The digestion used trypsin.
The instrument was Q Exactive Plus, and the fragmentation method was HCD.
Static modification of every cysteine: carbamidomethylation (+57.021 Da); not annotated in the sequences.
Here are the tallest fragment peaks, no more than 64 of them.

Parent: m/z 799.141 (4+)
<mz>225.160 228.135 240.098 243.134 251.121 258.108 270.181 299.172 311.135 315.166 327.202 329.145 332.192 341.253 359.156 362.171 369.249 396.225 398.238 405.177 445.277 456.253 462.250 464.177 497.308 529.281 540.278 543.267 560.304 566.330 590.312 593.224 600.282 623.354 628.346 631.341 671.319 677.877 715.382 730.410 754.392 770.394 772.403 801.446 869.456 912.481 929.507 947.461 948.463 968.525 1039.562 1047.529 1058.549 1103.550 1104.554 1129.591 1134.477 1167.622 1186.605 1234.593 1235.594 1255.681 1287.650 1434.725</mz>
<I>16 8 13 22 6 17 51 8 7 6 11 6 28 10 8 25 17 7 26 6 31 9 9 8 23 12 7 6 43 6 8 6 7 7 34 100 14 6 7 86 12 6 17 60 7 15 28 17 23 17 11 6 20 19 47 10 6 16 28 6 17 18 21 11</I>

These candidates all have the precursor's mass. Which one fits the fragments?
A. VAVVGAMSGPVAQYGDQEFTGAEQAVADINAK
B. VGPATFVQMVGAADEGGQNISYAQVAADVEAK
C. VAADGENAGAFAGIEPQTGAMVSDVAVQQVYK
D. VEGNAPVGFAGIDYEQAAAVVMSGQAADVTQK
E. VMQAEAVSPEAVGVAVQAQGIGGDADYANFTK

(A)
Tally of matched b and y ions: 22 for A, 0 for B, 0 for C, 3 for D and 0 for E.

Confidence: 0.99
Ion assignments:
* 332.192 = y3
* 445.277 = y4
* 560.304 = y5
* 631.341 = y6
* 730.410 = y7
* 801.446 = y8
* 929.507 = y9
* 1058.549 = y10
* 1129.591 = y11
* 1186.605 = y12
* 1287.650 = y13
* 1434.725 = y14
* 270.181 = b3
* 369.249 = b4
* 497.308 = b6
* 628.346 = b7
* 715.382 = b8
* 772.403 = b9
* 869.456 = b10
* 968.525 = b11
* 1039.562 = b12
* 1167.622 = b13
* 315.166 = y3-NH3
* 912.481 = y9-NH3
* 456.253 = y9-H2O^2
* 754.392 = b9-H2O
* 341.253 = a4
* 228.135 = int(IN)
* 240.098 = int(QE-H2O)
* 258.108 = int(QE)
* 299.172 = int(VAQ)
* 311.135 = int(AEQ-H2O)
* 327.202 = int(AVVG)
* 329.145 = int(AEQ)
* 359.156 = int(TGAE)
* 396.225 = int(PVAQ)
* 405.177 = int(QEF)
* 464.177 = int(QYGD)
Probable second peptide in the scan: DVFMGVDELQVGMR/2 at m/z 798.38, with b3 362.171, y4 462.250, y5 590.312, y8 947.461, y10 1103.550, y11 1234.593